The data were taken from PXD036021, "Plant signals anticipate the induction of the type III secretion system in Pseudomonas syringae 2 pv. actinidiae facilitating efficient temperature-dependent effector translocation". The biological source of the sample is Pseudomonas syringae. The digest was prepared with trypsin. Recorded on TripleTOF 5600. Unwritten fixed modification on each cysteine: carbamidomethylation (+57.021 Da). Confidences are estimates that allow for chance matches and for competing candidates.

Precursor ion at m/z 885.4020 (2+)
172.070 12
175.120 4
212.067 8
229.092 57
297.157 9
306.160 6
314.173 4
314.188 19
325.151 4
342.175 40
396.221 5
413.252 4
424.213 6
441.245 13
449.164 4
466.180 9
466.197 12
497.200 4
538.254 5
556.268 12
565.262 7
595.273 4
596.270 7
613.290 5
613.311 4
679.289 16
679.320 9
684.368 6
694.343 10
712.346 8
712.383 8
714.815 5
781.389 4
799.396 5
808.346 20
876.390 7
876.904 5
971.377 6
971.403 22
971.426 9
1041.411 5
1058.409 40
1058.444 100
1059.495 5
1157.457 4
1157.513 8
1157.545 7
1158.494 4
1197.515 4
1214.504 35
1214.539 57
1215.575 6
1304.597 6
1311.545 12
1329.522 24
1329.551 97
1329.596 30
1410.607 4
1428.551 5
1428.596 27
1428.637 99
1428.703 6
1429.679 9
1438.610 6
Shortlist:
1. NGGIVDGVSYENVCMR, 0.99
Modified residues: only the fixed ones; Formula: C72H116N22O26S2; Monoisotopic mass: 1768.7873 Da; Precursor mass error: +1.2 ppm; Explained intensity: 69%; From protein: Glycoside hydrolase family 28 protein (YA0595_12980, A0AAW4DZP6); Precursor neutral mass: 1768.789 Da; Order not fixed by the main ion series: N1-G2
Peak identities:
172.070 12 b2
175.120 4 y1
212.067 8 b3-NH3
229.092 57 b3
297.157 9 ?
306.160 6 y2
314.173 4 ?
314.188 19 ?
325.151 4 b4-NH3
342.175 40 b4
396.221 5 ?
413.252 4 a5
424.213 6 b5-NH3
441.245 13 b5
449.164 4 y3-NH3
466.180 9 ?
466.197 12 y3
497.200 4 ?
538.254 5 b6-H2O
556.268 12 b6
565.262 7 y4
595.273 4 b7-H2O
596.270 7 b7-NH3
613.290 5 b7
613.311 4 ?
679.289 16 y5
679.320 9 ?
684.368 6 ?
694.343 10 b8-H2O
712.346 8 ?
712.383 8 ?
714.815 5 y12(2+)
781.389 4 b9-H2O
799.396 5 b9
808.346 20 y6
876.390 7 p-H2O(2+)
876.904 5 p-NH3(2+)
971.377 6 ?
971.403 22 y7
971.426 9 ?
1041.411 5 y8-NH3
1058.409 40 ?
1058.444 100 y8
1059.495 5 ?
1157.457 4 ?
1157.513 8 y9
1157.545 7 ?
1158.494 4 ?
1197.515 4 y10-NH3
1214.504 35 ?
1214.539 57 y10
1215.575 6 ?
1304.597 6 b13
1311.545 12 y11-H2O
1329.522 24 ?
1329.551 97 y11
1329.596 30 ?
1410.607 4 y12-H2O
1428.551 5 ?
1428.596 27 ?
1428.637 99 y12
1428.703 6 ?
1429.679 9 ?
1438.610 6 ?